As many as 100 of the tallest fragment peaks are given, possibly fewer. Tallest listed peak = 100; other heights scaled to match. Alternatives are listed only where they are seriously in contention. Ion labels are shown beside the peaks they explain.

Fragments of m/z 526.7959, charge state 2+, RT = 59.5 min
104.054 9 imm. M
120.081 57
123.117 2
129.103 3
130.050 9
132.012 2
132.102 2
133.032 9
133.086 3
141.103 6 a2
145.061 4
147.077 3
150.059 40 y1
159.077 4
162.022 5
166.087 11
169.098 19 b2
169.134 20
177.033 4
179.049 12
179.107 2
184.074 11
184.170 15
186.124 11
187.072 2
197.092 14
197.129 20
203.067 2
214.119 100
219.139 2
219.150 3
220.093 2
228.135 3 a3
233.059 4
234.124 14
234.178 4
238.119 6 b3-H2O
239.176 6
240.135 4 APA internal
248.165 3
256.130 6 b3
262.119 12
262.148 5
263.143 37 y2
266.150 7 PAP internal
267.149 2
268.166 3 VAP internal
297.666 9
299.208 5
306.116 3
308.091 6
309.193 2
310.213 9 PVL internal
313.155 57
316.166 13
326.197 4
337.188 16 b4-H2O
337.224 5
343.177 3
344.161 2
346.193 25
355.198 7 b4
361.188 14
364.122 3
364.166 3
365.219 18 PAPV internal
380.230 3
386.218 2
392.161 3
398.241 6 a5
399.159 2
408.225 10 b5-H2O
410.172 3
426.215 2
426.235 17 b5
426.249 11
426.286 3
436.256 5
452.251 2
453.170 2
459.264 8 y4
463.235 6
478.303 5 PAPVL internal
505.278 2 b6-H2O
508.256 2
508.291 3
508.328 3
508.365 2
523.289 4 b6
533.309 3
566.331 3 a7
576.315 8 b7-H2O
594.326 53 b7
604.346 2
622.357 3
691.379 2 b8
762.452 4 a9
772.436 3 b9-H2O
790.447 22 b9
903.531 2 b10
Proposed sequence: PASVAPAPVLM (confident, 99%)
Molecular formula: C48H81N11O13S; Theoretical neutral mass: 1051.5736 Da; Mass error: +3.5 ppm; From protein: Eukaryotic translation initiation factor 4 gamma 1 (Eif4g1, Q6NZJ6); Organism: Mus musculus; Neutral mass: 1051.577 Da; Residues whose order the peaks leave open: P1-A2

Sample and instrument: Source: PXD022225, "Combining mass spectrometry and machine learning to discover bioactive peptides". The sample derives from Mus musculus. These peptides were analyzed without prior protease digestion. Fragmentation by HCD.